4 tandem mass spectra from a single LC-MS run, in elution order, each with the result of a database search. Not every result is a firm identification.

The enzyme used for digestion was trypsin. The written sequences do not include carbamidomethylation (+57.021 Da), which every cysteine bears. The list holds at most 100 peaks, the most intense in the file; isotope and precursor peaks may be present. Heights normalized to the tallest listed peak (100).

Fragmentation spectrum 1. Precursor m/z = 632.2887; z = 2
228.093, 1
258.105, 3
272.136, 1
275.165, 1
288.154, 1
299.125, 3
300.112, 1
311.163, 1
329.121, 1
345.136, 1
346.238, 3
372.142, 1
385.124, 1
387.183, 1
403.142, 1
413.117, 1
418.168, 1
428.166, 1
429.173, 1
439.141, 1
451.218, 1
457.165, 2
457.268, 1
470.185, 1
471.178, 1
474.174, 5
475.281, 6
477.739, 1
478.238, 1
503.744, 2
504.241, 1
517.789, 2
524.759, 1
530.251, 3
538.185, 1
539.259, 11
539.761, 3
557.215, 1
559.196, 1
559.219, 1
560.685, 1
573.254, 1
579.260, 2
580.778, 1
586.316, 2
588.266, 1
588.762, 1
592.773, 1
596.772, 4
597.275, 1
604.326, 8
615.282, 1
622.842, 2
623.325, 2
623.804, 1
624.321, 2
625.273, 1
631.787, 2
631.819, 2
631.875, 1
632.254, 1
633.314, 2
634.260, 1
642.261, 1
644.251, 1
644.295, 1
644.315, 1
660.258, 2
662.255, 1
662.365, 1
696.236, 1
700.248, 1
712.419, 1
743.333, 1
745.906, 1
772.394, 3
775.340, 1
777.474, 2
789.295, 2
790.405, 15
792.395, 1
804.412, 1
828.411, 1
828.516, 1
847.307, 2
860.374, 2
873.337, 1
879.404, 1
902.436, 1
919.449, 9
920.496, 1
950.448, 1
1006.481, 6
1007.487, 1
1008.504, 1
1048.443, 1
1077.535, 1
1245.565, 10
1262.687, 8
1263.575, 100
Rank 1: ADASEWEEKAK, 99%
PTMs: none
Molecular formula: C54H82N14O21
Precursor error: -11.9 ppm
Share of listed intensity explained: 67%
Precursor neutral mass: 1262.563 Da
Fragment ions:
* 258.105 = b3+
* 345.136 = b4+
* 346.238 = y3+
* 387.183 = internal EEK
* 403.142 = internal DASE
* 451.218 = y7-H2O++
* 457.268 = y4-H2O+
* 474.174 = b5+
* 475.281 = y4+
* 503.744 = y8++
* 504.241 = y8++ isotope
* 530.251 = y9-H2O++
* 539.259 = y9++
* 539.761 = y9++ isotope
* 586.316 = y5-H2O+
* 588.266 = y10-NH3++
* 588.762 = y10-NH3++ isotope
* 596.772 = y10++
* 597.275 = y10++ isotope
* 604.326 = y5+
* 660.258 = b6+
* 772.394 = y6-H2O+
* 789.295 = b7+
* 790.405 = y6+
* 902.436 = y7-NH3+
* 919.449 = y7+
* 1006.481 = y8+
* 1007.487 = y8+ isotope
* 1077.535 = y9+
* 1263.575 = p+

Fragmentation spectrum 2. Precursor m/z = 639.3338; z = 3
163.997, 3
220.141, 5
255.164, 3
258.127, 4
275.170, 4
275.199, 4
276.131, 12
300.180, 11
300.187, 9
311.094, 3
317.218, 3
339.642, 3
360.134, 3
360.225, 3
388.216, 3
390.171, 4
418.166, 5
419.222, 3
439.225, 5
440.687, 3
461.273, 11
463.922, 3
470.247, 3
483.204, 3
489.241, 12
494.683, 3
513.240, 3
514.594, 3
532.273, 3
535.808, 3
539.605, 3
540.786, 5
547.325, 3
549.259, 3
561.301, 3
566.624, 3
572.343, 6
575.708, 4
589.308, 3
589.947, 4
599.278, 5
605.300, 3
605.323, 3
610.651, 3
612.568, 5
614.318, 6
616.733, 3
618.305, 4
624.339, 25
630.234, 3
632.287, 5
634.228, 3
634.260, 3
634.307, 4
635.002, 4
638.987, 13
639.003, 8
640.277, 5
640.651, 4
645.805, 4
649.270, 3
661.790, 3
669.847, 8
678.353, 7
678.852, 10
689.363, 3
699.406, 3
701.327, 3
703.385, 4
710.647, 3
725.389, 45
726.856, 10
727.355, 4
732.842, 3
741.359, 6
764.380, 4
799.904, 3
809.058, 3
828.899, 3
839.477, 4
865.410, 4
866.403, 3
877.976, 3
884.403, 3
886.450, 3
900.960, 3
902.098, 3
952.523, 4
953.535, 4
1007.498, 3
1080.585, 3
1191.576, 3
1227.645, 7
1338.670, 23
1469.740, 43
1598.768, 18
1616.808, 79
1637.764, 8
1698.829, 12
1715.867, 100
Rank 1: SLVFNQFQNITYTGKR, 99%
PTMs: none
Molecular formula: C87H134N24O25
Precursor error: -8.1 ppm
Share of listed intensity explained: 63%
Precursor neutral mass: 1914.980 Da
Fragment ions:
* 276.131 = internal QF
* 300.187 = b3+
* 360.225 = internal LVF
* 461.273 = y4+
* 489.241 = internal VFNQ
* 532.273 = y9-NH3++
* 539.605 = y13+++
* 540.786 = y9++
* 561.301 = b5+
* 605.323 = y10-H2O++
* 614.318 = y10++
* 624.339 = y5+
* 669.847 = y11-NH3++
* 678.353 = y11++
* 678.852 = y11++ isotope
* 689.363 = b6+
* 725.389 = y6+
* 726.856 = y12-NH3++
* 727.355 = y12-NH3++ isotope
* 799.904 = y13-H2O++
* 952.523 = y8+
* 1080.585 = y9+
* 1227.645 = y10+
* 1338.670 = y11-NH3+
* 1469.740 = y12+
* 1598.768 = y13-H2O+
* 1616.808 = y13+
* 1698.829 = y14-NH3+
* 1715.867 = y14+

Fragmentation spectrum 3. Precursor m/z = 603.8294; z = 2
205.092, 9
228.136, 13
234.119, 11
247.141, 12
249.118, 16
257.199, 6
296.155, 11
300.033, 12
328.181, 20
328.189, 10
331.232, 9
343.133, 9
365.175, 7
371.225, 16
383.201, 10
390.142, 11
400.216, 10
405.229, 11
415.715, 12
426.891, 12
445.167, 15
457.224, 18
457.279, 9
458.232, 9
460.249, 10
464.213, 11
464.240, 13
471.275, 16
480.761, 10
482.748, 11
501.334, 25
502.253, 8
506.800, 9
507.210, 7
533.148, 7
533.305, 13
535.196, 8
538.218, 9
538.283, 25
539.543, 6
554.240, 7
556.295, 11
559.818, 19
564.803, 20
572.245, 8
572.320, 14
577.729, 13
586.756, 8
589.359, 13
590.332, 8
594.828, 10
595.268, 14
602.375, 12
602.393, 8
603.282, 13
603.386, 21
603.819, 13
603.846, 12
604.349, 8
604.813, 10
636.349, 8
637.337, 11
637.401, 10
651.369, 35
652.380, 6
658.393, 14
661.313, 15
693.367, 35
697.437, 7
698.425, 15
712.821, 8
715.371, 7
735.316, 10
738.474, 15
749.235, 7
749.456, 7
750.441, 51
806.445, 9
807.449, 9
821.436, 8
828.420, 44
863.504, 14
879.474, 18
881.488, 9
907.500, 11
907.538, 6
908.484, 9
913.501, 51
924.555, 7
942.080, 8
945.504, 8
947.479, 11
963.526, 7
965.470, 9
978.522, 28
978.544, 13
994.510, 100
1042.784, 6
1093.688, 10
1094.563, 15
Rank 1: NLATIGGSIFGR at M+1, 75%
Precursor neutral mass: 1205.644 Da (M+1 peak)
Fragment ions:
* 228.136 = b2+
* 383.201 = b4-NH3+
* 400.216 = b4+
* 480.761 = y10-H2O++
* 594.828 = p-NH3++
* 636.349 = y6+
* 693.367 = y7+
* 806.445 = y8+
* 807.449 = y8+ isotope
* 907.500 = y9+
* 978.544 = y10+

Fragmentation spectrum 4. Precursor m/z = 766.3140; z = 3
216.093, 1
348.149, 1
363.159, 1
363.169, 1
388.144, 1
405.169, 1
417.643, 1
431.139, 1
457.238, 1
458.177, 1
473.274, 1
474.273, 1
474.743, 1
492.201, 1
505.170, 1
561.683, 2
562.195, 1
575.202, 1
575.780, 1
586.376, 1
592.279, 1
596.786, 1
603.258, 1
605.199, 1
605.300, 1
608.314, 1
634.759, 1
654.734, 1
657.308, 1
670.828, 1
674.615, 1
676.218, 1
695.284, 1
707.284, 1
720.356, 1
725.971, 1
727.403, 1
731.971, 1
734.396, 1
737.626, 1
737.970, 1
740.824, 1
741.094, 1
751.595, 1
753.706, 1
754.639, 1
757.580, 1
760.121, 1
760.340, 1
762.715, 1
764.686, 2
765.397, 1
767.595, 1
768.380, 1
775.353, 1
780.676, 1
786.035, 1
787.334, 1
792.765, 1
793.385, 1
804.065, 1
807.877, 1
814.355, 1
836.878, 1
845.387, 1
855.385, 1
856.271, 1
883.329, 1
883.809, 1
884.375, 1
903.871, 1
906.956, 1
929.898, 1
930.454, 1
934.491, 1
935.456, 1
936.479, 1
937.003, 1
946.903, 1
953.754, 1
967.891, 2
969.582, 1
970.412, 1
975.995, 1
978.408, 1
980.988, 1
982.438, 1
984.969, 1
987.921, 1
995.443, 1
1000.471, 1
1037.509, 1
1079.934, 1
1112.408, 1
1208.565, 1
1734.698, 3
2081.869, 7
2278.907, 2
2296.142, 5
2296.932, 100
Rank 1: SQFEASGDFDSVDCQIAGLGR plus a calcium ion in place of two protons (+37.947 Da), site not determined, 40%
Precursor neutral mass: 2295.920 Da
Fragment ions:
* 216.093 = b2+
* 363.169 = b3+
* 473.274 = y5+
* 474.273 = y5+ isotope
* 492.201 = b4+
* 707.284 = b7+
* 967.891 = y18++
* 1734.698 = y16+
* 2081.869 = y19+
* 2296.932 = p+